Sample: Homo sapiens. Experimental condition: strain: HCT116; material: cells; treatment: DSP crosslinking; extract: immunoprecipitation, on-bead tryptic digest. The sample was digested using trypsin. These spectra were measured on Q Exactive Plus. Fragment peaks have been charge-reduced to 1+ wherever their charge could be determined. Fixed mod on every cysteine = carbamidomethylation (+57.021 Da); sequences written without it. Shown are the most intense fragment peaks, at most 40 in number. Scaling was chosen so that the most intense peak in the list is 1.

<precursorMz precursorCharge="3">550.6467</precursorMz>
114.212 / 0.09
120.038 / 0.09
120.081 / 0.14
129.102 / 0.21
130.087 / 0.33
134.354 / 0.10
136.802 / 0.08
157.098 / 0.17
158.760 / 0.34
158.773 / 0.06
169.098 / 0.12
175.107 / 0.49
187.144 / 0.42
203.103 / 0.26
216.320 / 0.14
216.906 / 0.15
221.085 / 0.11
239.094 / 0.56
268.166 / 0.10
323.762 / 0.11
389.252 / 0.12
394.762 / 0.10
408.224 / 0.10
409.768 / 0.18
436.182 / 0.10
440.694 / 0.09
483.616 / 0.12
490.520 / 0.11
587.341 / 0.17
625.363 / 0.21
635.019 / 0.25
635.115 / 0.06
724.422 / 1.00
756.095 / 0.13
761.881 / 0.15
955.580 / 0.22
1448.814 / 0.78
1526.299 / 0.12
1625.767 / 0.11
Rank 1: TTPTFFPKDILTLR (high, 90%)
Modified residues: none | Formula: C78H124N18O21 | Theoretical neutral mass: 1648.9188 Da
Matched peaks: y12(2+) (724.422), a2 (175.107), b2 (203.103), y8 (955.580), y10(2+) (625.363), imm(F) (120.081), y3 (389.252)